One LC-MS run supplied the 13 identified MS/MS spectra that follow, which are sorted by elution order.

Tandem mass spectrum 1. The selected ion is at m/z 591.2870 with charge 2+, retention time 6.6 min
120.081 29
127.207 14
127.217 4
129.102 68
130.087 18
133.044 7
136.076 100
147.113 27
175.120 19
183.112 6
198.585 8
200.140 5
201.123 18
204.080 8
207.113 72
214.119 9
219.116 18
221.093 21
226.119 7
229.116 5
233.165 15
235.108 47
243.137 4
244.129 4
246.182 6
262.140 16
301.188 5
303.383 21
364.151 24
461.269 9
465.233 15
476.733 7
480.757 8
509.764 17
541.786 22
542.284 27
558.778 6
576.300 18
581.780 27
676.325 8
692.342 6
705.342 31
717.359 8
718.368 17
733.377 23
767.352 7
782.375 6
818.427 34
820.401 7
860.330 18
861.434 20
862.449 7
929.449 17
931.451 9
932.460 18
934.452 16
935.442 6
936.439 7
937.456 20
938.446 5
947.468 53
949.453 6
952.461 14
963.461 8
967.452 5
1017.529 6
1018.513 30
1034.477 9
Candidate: YAELEDAKDK
Confidence in the match: confident, 99%
Calculated monoisotopic mass: 1180.5612 Da
Mass error: -1.5 ppm
Bonds covered: 8 of 9
Residues whose order the peaks leave open: A7-K8
Ions assigned: 136.076 imm(Y); 207.113 a2; 129.102 y1-H2O; 947.468 y8; 235.108 b2; 818.427 y7; 705.342 y6; 1018.513 y9; 147.113 y1; 364.151 b3; 576.300 y5; 130.087 y1-NH3; 262.140 y2; 465.233 y8-H2O²⁺; 461.269 y4; 200.140 internal AK; 243.137 internal EL; 244.129 y2-H2O

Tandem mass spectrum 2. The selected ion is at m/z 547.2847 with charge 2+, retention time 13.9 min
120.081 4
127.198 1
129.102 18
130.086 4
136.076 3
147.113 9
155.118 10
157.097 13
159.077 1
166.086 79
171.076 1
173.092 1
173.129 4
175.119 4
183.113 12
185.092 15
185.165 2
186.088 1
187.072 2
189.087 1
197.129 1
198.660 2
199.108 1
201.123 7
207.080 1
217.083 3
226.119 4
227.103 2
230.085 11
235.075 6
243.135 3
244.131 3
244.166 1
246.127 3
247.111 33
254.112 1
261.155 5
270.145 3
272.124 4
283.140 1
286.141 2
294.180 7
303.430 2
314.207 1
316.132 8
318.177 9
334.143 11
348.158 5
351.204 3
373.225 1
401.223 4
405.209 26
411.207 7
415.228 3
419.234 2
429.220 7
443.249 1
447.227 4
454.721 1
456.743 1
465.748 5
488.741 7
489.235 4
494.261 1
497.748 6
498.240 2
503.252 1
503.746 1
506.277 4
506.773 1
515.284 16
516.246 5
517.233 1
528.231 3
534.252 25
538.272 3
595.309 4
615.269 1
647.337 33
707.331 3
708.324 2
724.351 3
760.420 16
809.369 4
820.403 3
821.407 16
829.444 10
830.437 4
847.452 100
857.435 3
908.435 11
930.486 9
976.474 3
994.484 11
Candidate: VM[Oxidation]SLIESGNK
Confidence in the match: confident, 99%
Calculated monoisotopic mass: 1092.5485 Da
Mass error: +5.8 ppm
Bonds covered: 9 of 9
Residues whose order the peaks leave open: none
Ions assigned: 847.452 y8; 247.111 b2; 647.337 y6; 405.209 y4; 534.252 y5; 129.102 y1-H2O; 515.284 prec-CH4SO²⁺; 760.420 y7; 183.113 b2-CH4SO; 994.484 y9; 334.143 b3; 829.444 y8-H2O; 147.113 y1; 930.486 y9-CH4SO; 318.177 y3; 316.132 b3-H2O; 201.123 internal SL; 488.741 y9-H2O²⁺; 429.220 b4-H2O; 497.748 y9²⁺; 235.075 internal M[Oxidation]S; 465.748 y9-CH4SO²⁺; 261.155 y2; 516.246 y5-H2O; 348.158 internal M[Oxidation]SL; 130.086 y1-NH3; 173.129 internal SL-CO; 447.227 b4; 489.235 y9-NH3²⁺; 217.083 internal ES; 415.228 y8-H2O²⁺; 538.272 prec-H2O²⁺; 243.135 internal IE; 976.474 y9-H2O; 244.131 y2-NH3; 270.145 b3-CH4SO; 419.234 a4; 189.087 internal ES-CO; 314.207 internal SLI; 443.249 internal SLIE; 207.080 internal M[Oxidation]S-CO

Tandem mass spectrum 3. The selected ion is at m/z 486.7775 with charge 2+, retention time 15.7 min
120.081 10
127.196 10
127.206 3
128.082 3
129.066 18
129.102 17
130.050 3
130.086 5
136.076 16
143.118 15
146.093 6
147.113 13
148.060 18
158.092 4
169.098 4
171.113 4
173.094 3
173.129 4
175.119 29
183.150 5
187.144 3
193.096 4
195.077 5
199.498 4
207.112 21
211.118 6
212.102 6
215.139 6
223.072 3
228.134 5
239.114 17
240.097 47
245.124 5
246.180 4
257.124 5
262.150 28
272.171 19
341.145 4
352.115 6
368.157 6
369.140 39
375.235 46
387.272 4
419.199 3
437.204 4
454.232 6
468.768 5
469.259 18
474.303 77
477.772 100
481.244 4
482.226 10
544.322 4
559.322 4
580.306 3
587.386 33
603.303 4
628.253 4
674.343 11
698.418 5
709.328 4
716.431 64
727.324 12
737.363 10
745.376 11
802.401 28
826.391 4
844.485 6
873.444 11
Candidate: QQEIVISR
Confidence in the match: confident, 99%
Calculated monoisotopic mass: 971.5400 Da
Mass error: +0.5 ppm
Bonds covered: 7 of 7
Residues whose order the peaks leave open: none
Ions assigned: 477.772 prec-H2O²⁺; 474.303 y4; 716.431 y6; 240.097 b2-NH3; 375.235 y3; 369.140 b3-NH3; 587.386 y5; 175.119 y1; 262.150 y2; 239.114 b2-H2O; 482.226 b4-NH3; 844.485 y7; 368.157 b3-H2O; 257.124 b2; 245.124 y2-NH3; 698.418 y6-H2O; 158.092 y1-NH3; 481.244 b4-H2O; 580.306 b5-H2O

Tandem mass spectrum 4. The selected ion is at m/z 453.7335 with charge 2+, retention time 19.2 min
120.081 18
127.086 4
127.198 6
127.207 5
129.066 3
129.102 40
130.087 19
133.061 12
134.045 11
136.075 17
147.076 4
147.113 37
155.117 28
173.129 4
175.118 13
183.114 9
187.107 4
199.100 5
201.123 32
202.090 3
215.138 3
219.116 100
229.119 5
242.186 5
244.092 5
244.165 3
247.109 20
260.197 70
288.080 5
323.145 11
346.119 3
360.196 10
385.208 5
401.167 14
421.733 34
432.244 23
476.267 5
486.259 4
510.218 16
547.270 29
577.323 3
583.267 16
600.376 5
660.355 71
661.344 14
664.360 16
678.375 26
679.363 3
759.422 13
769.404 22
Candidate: M[Oxidation]VLDGDLK
Confidence in the match: confident, 99%
Calculated monoisotopic mass: 905.4528 Da
Mass error: -0.4 ppm
Bonds covered: 6 of 7
Residues whose order the peaks leave open: G5-D6
Ions assigned: 219.116 a2; 660.355 y6; 260.197 y2; 129.102 y1-H2O; 147.113 y1; 421.733 prec-CH4SO²⁺; 201.123 internal LD-CO; 547.270 y5; 432.244 y4; 247.109 b2; 130.087 y1-NH3; 583.267 b6-CH4SO; 401.167 internal LDGD; 759.422 y7; 360.196 b3; 183.114 b2-CH4SO; 288.080 internal DGD; 385.208 internal VLDG; 242.186 y2-H2O; 229.119 internal LD

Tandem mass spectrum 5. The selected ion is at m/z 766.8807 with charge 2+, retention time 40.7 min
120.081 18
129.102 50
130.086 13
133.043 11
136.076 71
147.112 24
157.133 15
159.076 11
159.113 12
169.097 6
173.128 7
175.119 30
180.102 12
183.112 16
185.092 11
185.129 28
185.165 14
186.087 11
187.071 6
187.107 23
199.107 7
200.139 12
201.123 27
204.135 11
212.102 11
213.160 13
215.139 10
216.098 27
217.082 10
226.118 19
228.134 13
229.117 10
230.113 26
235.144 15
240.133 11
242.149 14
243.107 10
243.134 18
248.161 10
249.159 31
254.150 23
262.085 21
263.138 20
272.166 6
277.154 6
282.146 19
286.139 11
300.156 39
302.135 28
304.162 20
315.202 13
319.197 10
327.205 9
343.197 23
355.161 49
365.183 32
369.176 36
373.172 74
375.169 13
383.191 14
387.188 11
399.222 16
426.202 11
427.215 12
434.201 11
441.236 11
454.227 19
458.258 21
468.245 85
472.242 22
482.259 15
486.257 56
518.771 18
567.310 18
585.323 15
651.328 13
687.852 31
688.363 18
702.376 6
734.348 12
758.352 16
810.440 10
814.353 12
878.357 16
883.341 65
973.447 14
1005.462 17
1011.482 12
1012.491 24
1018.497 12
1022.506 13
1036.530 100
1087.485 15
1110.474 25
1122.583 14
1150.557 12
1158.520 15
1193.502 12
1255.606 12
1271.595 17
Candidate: [Gln->pyro-Glu]-QAVTNPENTLYATK
Confidence in the match: confident, 99%
Calculated monoisotopic mass: 1531.7518 Da
Mass error: -3.3 ppm
Bonds covered: 8 of 13
Residues whose order the peaks leave open: Q1-V3, P6-E7, N8-L10
Ions assigned: 1036.530 y9; 136.076 imm(Y); 129.102 y1-H2O; 365.183 b4-H2O; 147.112 y1; 254.150 a3; 282.146 b3; 518.771 y9²⁺; 482.259 y4; 383.191 b4; 130.086 y1-NH3; 1150.557 y10; 248.161 y2; 810.440 y7; 319.197 y3

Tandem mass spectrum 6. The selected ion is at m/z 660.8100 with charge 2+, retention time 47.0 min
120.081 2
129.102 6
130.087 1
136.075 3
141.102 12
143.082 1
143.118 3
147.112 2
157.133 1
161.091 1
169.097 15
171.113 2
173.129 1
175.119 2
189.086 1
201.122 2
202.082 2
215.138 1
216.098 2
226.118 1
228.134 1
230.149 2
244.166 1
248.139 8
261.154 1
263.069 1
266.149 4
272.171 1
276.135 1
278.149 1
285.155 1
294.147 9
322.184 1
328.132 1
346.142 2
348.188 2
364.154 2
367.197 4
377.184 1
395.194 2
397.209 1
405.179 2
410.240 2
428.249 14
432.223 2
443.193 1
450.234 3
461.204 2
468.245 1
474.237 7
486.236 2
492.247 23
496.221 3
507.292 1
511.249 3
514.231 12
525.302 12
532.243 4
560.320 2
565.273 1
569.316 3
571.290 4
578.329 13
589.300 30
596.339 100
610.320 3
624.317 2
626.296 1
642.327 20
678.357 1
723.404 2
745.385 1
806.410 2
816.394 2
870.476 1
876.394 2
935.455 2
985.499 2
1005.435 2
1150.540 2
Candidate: STM[Oxidation]DFIVYSNK
Confidence in the match: probable, 90%
Calculated monoisotopic mass: 1319.6068 Da
Mass error: -1.0 ppm
Bonds covered: 9 of 10
Residues whose order the peaks leave open: S1-T2
Ions assigned: 129.102 y1-H2O; 610.320 y5; 511.249 y4; 136.075 imm(Y); 120.081 imm(F); 147.112 y1; 348.188 y3; 985.499 y8; 723.404 y6; 870.476 y7; 130.087 y1-NH3; 189.086 b2; 161.091 a2; 261.154 y2

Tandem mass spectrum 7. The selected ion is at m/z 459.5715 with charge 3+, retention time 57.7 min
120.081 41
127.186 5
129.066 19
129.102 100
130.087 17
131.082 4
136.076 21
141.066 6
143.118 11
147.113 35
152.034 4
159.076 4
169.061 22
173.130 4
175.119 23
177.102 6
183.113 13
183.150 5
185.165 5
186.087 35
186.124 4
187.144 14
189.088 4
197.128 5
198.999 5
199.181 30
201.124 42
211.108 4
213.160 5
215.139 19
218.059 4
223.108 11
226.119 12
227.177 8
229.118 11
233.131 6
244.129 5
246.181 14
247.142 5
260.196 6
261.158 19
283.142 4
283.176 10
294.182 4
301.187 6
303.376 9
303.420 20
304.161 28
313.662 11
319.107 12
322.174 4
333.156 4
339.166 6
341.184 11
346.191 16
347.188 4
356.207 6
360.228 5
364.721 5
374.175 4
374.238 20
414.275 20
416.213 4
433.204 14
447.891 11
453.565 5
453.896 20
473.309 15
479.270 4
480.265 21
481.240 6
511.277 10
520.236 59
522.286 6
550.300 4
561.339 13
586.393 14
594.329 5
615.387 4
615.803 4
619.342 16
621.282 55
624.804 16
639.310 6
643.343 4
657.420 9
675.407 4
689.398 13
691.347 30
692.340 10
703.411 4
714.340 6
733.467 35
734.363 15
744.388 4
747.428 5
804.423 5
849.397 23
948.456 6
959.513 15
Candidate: KGDKVDLTSEER
Confidence in the match: confident, 99%
Calculated monoisotopic mass: 1375.6943 Da
Mass error: -1.2 ppm
Bonds covered: 10 of 11
Residues whose order the peaks leave open: D3-K4
Ions assigned: 520.236 y4; 621.282 y5; 304.161 y2; 849.397 y7; 175.119 y1; 453.896 prec-NH3³⁺; 624.804 y11²⁺; 734.363 y6; 433.204 y3; 313.662 b6-NH3²⁺; 948.456 y8; 453.565 prec-H2O³⁺; 615.803 y11-H2O²⁺; 186.124 b2; 322.174 b6²⁺; 643.343 b6; 283.142 b3-H2O

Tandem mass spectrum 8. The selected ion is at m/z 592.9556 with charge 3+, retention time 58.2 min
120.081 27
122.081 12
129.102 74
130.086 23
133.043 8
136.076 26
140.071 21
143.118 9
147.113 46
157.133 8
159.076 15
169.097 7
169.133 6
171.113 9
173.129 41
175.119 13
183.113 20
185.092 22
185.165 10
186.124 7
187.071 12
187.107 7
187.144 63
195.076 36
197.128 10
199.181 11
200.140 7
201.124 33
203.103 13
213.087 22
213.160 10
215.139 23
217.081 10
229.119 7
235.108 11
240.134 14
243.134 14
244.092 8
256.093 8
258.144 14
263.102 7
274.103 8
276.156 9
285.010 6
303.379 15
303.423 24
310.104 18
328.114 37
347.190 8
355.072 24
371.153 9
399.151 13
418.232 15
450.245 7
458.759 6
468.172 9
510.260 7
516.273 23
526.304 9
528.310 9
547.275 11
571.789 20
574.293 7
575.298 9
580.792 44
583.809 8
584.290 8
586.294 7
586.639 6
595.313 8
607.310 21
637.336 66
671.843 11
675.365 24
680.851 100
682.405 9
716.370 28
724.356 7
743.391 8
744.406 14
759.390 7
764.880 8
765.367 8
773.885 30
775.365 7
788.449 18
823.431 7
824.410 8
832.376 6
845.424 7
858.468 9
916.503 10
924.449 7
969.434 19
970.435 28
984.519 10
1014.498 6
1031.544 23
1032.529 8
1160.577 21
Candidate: ETDASLEDQLKEAAEK
Confidence in the match: confident, 99%
Calculated monoisotopic mass: 1775.8425 Da
Mass error: +1.4 ppm
Bonds covered: 15 of 15
Residues whose order the peaks leave open: none
Ions assigned: 680.851 y12²⁺; 129.102 y1-H2O; 637.336 y11²⁺; 147.113 y1; 580.792 y10²⁺; 173.129 internal SL-CO; 328.114 b3-H2O; 201.124 internal SL; 773.885 y14²⁺; 716.370 y13²⁺; 675.365 y6; 516.273 y9²⁺; 1031.544 y9; 130.086 y1-NH3; 215.139 internal LE-CO; 213.087 b2-H2O; 1160.577 y10; 183.113 internal SL-H2O; 571.789 y10-H2O²⁺; 788.449 y7; 418.232 y4; 159.076 internal AS; 243.134 internal LE; 258.144 y2-H2O; 203.103 a2; 399.151 b4-H2O; 187.071 internal DA; 547.275 y5; 671.843 y12-H2O²⁺; 217.081 internal TD; 916.503 y8; 276.156 y2; 765.367 y14-NH3²⁺; 824.410 y15²⁺; 244.092 internal DQ; 347.190 y3; 274.103 internal DAS; 764.880 y14-H2O²⁺; 256.093 internal DAS-H2O; 450.245 y8-NH3²⁺; 1014.498 y9-NH3; 458.759 y8²⁺

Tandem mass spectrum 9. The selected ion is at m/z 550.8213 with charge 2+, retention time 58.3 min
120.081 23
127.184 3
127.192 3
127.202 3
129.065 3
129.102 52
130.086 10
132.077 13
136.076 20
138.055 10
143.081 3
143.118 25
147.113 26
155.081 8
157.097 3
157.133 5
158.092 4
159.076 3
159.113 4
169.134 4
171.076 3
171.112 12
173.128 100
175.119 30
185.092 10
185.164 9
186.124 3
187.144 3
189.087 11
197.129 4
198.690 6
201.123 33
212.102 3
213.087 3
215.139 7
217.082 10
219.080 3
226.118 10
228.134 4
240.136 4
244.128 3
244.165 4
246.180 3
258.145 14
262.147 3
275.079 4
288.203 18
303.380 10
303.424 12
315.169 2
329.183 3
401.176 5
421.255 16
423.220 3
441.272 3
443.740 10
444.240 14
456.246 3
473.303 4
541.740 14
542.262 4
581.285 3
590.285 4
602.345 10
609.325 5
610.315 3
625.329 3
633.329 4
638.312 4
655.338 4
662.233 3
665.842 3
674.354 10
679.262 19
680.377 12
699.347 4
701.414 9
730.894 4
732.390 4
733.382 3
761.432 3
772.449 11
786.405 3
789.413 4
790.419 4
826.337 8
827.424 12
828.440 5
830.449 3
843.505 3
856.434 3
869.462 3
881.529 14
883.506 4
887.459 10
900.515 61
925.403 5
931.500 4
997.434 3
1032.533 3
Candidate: TVGAAVENLVK
Confidence in the match: confident, 99%
Calculated monoisotopic mass: 1099.6237 Da
Mass error: +3.9 ppm
Bonds covered: 8 of 10
Residues whose order the peaks leave open: T1-V2, N8-L9
Ions assigned: 173.128 a2; 900.515 y9; 129.102 y1-H2O; 201.123 b2; 147.113 y1; 258.145 b3; 772.449 y7; 602.345 y5; 130.086 y1-NH3; 701.414 y6; 228.134 internal VGA; 240.136 b3-H2O; 473.303 y4; 246.180 y2; 843.505 y8; 610.315 b7-H2O; 456.246 internal VENL; 329.183 b4

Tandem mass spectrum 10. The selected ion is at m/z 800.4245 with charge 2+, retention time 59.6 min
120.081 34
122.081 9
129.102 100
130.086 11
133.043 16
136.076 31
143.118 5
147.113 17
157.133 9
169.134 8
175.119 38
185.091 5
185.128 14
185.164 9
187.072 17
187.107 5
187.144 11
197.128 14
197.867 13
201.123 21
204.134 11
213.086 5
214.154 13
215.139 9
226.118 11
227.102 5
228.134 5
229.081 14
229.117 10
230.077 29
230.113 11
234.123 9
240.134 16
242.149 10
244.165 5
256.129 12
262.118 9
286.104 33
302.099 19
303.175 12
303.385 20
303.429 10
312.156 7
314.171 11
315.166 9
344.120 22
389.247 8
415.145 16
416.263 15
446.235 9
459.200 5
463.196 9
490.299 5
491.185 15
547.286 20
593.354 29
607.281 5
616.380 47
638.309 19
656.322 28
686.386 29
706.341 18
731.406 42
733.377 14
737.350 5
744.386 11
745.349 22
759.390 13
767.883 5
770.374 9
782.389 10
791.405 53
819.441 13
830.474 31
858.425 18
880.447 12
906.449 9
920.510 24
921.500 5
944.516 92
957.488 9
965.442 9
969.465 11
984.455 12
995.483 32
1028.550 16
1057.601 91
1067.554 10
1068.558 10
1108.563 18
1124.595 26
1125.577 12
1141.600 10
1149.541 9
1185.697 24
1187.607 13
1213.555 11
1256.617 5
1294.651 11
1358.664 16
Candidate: [Acetyl]-ADGEKLNVDSIIQR
Confidence in the match: confident, 99%
Calculated monoisotopic mass: 1598.8264 Da
Mass error: +5.0 ppm
Bonds covered: 11 of 13
Residues whose order the peaks leave open: A1-D2, S10-I11
Ions assigned: 944.516 y8; 1057.601 y9; 791.405 prec-H2O²⁺; 616.380 y5; 731.406 y6; 175.119 y1; 286.104 b3; 830.474 y7; 686.386 y12²⁺; 593.354 y10²⁺; 656.322 b6; 1185.697 y10; 302.099 internal DGE; 638.309 b6-H2O; 415.145 b4; 416.263 y3; 229.081 b2; 303.175 y2; 984.455 b9; 770.374 b7; 315.166 internal GEK
Probably mixed in: QLSM[Oxidation]GFTTEVTLTR, 2+, precursor 800.41. Ions: 242.149 b2; 490.299 y4; 920.510 y8; 1124.595 y10; 1358.664 y12

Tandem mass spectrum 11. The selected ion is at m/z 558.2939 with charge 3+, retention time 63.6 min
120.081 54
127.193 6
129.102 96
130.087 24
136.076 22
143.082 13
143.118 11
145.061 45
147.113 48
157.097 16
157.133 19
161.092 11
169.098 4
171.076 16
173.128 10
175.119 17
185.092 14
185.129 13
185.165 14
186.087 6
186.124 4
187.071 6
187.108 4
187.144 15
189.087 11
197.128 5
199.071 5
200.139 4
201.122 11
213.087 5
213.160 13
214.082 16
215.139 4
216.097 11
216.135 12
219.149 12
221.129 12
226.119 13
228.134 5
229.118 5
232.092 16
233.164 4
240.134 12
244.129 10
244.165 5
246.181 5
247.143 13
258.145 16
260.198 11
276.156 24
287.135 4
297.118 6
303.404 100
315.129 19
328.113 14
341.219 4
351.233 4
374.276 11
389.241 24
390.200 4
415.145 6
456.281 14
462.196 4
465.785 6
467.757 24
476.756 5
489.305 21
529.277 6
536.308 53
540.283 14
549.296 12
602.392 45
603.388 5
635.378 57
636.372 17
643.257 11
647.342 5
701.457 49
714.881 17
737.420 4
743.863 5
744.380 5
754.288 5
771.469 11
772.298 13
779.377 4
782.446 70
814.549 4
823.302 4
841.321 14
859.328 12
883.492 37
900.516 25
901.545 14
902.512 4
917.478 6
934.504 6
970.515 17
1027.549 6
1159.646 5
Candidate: SPDDVEESIVLDKVK
Confidence in the match: confident, 99%
Calculated monoisotopic mass: 1671.8567 Da
Mass error: +1.9 ppm
Bonds covered: 12 of 14
Residues whose order the peaks leave open: S1-P2
Ions assigned: 129.102 y1-H2O; 701.457 y6; 147.113 y1; 602.392 y5; 130.087 y1-NH3; 489.305 y4; 157.097 a2; 185.092 b2; 841.321 b8-H2O; 772.298 b7; 859.328 b8; 643.257 b6; 374.276 y3; 415.145 b4; 246.181 y2; 1159.646 y10; 754.288 b7-H2O; 351.233 y6²⁺; 814.549 y7

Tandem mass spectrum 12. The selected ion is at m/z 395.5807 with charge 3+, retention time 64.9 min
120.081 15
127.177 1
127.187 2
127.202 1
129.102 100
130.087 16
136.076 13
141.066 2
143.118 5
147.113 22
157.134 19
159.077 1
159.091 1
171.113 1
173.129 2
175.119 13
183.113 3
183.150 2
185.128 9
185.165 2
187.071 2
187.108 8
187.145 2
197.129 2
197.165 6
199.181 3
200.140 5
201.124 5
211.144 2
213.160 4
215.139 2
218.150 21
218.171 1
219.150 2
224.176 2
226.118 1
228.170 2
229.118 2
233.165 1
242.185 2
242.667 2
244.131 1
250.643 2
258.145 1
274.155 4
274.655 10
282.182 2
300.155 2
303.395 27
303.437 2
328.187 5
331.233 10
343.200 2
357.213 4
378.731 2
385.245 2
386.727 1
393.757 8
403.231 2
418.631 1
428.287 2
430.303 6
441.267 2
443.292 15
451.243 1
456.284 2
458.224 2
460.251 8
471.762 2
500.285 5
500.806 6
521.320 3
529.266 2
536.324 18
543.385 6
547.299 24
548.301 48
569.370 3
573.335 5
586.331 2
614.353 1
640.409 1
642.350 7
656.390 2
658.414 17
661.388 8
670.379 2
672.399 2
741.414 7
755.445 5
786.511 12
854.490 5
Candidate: LADVKDIVIAK
Confidence in the match: confident, 99%
Calculated monoisotopic mass: 1183.7176 Da
Mass error: +2.2 ppm
Bonds covered: 10 of 10
Residues whose order the peaks leave open: none
Ions assigned: 129.102 y1-H2O; 147.113 y1; 218.150 y2; 157.134 a2; 536.324 y10²⁺; 658.414 y6; 130.087 y1-NH3; 443.292 y8²⁺; 786.511 y7; 331.233 y3; 185.128 b2; 393.757 y7²⁺; 642.350 b6; 500.806 y9²⁺; 430.303 y4; 543.385 y5; 854.490 b8; 201.124 y2-NH3; 200.140 y2-H2O; 328.187 internal DIV; 357.213 internal KDI; 300.155 b3; 456.284 internal VKDI; 385.245 y7-NH3²⁺; 458.224 internal DVKD; 343.200 internal DVK; 441.267 internal DIVI; 640.409 y6-H2O; 614.353 a6

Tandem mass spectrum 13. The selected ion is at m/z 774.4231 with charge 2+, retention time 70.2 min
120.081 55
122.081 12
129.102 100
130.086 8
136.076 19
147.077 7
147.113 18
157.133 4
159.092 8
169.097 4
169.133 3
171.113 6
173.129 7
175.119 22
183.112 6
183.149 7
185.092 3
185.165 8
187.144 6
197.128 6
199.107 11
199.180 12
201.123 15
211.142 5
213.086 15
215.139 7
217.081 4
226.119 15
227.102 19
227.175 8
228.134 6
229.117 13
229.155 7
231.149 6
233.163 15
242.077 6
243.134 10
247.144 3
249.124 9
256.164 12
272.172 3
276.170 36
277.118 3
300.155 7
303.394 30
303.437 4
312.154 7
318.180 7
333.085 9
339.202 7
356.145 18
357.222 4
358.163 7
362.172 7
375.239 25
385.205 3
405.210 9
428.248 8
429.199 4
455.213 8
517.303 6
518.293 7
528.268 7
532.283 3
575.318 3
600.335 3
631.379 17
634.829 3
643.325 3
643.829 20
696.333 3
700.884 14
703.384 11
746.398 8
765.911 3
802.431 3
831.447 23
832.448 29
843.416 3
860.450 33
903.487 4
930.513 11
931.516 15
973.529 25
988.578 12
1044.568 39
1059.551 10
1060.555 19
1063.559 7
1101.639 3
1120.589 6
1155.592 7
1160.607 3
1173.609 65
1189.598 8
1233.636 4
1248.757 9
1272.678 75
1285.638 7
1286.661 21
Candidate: FKVEAINDLLTER
Confidence in the match: confident, 99%
Calculated monoisotopic mass: 1546.8355 Da
Mass error: -2.5 ppm
Bonds covered: 11 of 12
Residues whose order the peaks leave open: T11-E12
Ions assigned: 1272.678 y11; 1173.609 y10; 120.081 imm(F); 1044.568 y9; 276.170 b2; 860.450 y7; 375.239 b3; 973.529 y8; 175.119 y1; 631.379 y5; 700.884 y12²⁺; 405.210 y3; 428.248 internal KVEA; 746.398 y6; 518.293 y4; 300.155 internal VEA; 1155.592 y10-H2O; 575.318 b5; 843.416 y7-NH3; 765.911 prec-NH3²⁺

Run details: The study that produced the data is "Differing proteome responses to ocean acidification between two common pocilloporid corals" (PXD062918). This one is from Stylophora pistillata. Tissue lysed in 5% SDS buffer with grinding and sonication, reduced (DTT), alkylated (IAA), ethanol-precipitated, digested with trypsin, C18 SPE desalted; label-free LC-MS/MS on Q Exactive HF (P. damicornis) and Orbitrap Fusion Lumos. Recorded for this sample: material: whole body tissue; treatment: seawater pCO2 ~480 ppm (control); time: 62 days; medium: seawater at 28 C; method: Q Exactive HF, label-free. The digesting enzyme was trypsin. Which fragmentation method? HCD.